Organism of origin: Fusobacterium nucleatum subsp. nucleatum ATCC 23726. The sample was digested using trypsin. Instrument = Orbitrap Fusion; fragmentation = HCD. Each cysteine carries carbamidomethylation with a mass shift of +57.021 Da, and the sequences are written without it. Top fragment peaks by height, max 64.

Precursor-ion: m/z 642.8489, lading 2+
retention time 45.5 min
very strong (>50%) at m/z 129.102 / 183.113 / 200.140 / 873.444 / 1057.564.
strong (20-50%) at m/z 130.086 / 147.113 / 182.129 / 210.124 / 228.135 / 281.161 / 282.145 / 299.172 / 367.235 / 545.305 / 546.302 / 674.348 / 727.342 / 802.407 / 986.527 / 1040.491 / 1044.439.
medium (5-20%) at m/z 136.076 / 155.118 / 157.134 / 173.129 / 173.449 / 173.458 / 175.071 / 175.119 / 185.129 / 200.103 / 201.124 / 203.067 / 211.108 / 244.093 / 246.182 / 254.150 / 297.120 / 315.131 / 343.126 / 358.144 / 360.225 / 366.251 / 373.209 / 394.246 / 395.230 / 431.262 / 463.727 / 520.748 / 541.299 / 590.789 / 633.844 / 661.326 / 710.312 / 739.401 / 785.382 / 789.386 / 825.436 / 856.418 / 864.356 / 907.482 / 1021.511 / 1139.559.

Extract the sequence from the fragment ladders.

Neutral precursor mass: 1283.683 Da, from m/z 642.8489 at charge 2+.

y ions in order from the C-terminus, measured from water plus a proton (19.018):
y1 147.113: +128.095 = K
y2 246.182: +99.069 = V
y3 360.225: +114.043 = N
y4 431.262: +71.037 = A
y5 545.305: +114.043 = N
y6 674.348: +129.043 = E
y7 802.407: +128.059 = Q
y8 873.444: +71.037 = A
y9 986.527: +113.083 = L/I
y10 1057.564: +71.037 = A
The last y ion falls 227.13 short of MH+, which corresponds to maybe A + R, or L/I + N, or Q + V; order not shown

b series read N-terminus first; origin at a proton (1.007):
b2 228.135: +227.128 = maybe A + R, or L/I + N, or Q + V; order not shown
b3 299.172: +71.037 = A

The steps fix {227.128}ALAQENANVK, where a mass stands for residues that they leave open. Mass does not tell L from I, so L stands for either.

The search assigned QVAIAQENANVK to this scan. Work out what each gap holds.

227.128 = QV (calculated 227.127)
The whole peptide comes to 1283.683 Da, against 1283.683 measured.

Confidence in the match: very high, 99%
What each peak is: 129.102 -> y1-H2O | 130.086 -> y1-NH3 | 147.113 -> y1 | 157.134 -> internal AI-CO | 185.129 -> internal AI | 200.103 -> internal AQ | 200.140 -> a2 | 210.124 -> b2-H2O | 211.108 -> b2-NH3 | 228.135 -> b2 | 244.093 -> internal EN | 246.182 -> y2 | 281.161 -> b3-H2O | 282.145 -> b3-NH3 | 297.120 -> internal ENA-H2O | 299.172 -> b3 | 315.131 -> internal ENA | 360.225 -> y3 | 394.246 -> b4-H2O | 395.230 -> b4-NH3 | 431.262 -> y4 | 545.305 -> y5 | 633.844 -> parent-H2O(2+) | 674.348 -> y6 | 785.382 -> y7-NH3 | 802.407 -> y7 | 856.418 -> y8-NH3 | 873.444 -> y8 | 986.527 -> y9 | 1021.511 -> b10-H2O | 1057.564 -> y10